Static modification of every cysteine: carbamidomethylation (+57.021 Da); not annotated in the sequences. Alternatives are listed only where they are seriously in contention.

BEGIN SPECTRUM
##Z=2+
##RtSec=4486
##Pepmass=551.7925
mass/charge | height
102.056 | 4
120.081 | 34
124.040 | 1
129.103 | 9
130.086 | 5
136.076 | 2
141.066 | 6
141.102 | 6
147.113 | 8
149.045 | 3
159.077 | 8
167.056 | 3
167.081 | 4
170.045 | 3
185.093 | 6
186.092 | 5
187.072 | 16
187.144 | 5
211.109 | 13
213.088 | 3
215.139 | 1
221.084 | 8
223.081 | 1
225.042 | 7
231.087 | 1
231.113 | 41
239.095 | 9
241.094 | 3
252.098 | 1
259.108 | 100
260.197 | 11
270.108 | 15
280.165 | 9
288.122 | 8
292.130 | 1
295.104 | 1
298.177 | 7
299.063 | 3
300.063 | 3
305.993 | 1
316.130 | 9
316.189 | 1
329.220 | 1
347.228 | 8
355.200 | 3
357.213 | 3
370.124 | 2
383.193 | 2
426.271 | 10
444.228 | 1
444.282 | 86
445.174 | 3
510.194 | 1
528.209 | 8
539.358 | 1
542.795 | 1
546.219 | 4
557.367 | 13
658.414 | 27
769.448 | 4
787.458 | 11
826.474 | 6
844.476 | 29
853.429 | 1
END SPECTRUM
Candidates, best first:
#1 FE(-h2o)GETLPSLK | 90%
Modifications: dehydration on E2 | Monoisotopic mass: 1101.5706 Da | Error: -0.2 ppm | Bonds covered: 8 of 9 | Protein: Aminotransferase (CD630_36640, Q181R8) | Location: 212-221 | Precursor neutral mass: 1101.570 Da | Residues whose order the peaks leave open: F1-E2
Fragment matches: 259.108: b2 | 444.282: y4 | 231.113: a2 | 120.081: immonium F | 844.476: y8 | 658.414: y6 | 187.072: internal GE | 270.108: internal GET-H2O | 557.367: y5 | 787.458: y7 | 260.197: y2 | 426.271: y4-H2O | 280.165: internal LPS-H2O | 316.130: b3 | 129.103: y1-H2O | 147.113: y1 | 528.209: b5-H2O | 159.077: internal GE-CO | 288.122: internal GET | 347.228: y3 | 298.177: internal LPS | 185.093: internal PS | 826.474: y8-H2O | 130.086: y1-NH3 | 187.144: internal TL-CO | 167.081: internal PS-H2O | 546.219: b5 | 769.448: y7-H2O | 102.056: immonium E | 445.174: b4 | 241.094: b2-H2O | 539.358: y5-H2O | 329.220: y3-H2O | 215.139: internal TL

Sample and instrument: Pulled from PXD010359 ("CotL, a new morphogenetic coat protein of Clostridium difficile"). This sample is of Clostridioides difficile 630 origin. Sample conditions: strain: 630; material: spores; extract: total spore proteins, urea 8 M. The protease used was trypsin. Instrument = Q Exactive HF; fragmentation = HCD.